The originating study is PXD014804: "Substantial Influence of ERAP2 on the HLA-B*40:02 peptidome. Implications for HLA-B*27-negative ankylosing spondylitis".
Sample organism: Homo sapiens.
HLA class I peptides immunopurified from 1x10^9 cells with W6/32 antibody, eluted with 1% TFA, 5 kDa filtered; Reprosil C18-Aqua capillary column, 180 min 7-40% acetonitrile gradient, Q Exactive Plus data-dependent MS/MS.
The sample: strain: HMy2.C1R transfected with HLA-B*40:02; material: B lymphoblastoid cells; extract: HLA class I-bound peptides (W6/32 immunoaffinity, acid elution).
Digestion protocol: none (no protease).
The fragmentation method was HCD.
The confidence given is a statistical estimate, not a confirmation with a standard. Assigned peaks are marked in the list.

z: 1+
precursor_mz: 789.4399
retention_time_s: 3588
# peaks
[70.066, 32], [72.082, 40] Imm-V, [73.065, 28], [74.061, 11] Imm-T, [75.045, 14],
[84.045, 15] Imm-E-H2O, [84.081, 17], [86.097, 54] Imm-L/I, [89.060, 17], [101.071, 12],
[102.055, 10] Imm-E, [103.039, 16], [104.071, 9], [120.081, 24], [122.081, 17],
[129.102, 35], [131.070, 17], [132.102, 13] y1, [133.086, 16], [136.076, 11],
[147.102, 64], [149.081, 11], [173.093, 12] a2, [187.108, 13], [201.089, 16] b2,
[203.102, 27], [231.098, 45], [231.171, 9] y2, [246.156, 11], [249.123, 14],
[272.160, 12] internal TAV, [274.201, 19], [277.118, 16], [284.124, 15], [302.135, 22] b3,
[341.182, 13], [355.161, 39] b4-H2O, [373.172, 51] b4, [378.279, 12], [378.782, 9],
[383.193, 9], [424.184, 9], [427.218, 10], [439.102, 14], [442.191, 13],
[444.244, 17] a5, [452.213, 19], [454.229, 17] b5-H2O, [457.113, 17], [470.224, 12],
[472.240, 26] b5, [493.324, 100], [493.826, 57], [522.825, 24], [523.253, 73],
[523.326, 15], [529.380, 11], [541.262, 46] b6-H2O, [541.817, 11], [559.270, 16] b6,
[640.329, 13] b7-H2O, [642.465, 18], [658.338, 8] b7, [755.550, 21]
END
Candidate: AETAVSVI (90%)
Theoretical neutral mass: 788.4280 Da
Protein match: Disks large-associated protein 5 (DLGAP5, Q15398)
Location: 593-600
Precursor neutral mass: 788.433 Da